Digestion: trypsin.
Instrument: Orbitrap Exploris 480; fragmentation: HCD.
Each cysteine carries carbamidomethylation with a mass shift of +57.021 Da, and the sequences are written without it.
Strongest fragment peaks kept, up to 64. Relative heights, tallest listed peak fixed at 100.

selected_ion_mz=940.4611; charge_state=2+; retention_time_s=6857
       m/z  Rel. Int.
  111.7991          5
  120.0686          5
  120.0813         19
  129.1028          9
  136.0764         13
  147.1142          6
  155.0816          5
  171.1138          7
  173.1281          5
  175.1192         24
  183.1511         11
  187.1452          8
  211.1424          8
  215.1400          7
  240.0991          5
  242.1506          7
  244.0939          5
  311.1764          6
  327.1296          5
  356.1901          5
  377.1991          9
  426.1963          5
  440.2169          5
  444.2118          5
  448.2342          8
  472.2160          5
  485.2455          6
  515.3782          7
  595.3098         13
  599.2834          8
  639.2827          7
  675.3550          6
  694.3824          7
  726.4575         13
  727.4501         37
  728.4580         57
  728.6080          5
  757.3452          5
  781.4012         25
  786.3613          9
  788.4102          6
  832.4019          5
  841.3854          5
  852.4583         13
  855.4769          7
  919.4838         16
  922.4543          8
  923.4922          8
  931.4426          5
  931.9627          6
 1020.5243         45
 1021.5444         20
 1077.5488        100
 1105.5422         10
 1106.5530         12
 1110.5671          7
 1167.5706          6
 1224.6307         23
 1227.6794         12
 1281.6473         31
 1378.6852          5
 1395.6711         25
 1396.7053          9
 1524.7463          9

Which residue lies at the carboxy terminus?
Arginine [R].

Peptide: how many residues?
Its length is 19 residues.

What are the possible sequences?
1. IGANENGFGPAASVFAAMR (firm)

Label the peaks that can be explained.
imm(F)	120.0813
int. GP	155.0816
b2	171.1138
y1	175.1192
b3	242.1506
int. NE	244.0939
b4	356.1901
y3	377.1991
y4	448.2342
b5	485.2455
y5	595.3098
b6	599.2834
b7-NH3	639.2827
y6	694.3824
y7	781.4012
b8-NH3	786.3613
y8	852.4583
y9	923.4922
precursor-H2O++	931.4426
precursor-NH3++	931.9627
y10	1020.5243
y11	1077.5488
y12	1224.6307
y13	1281.6473
y14-NH3	1378.6852
y14	1395.6711
y15	1524.7463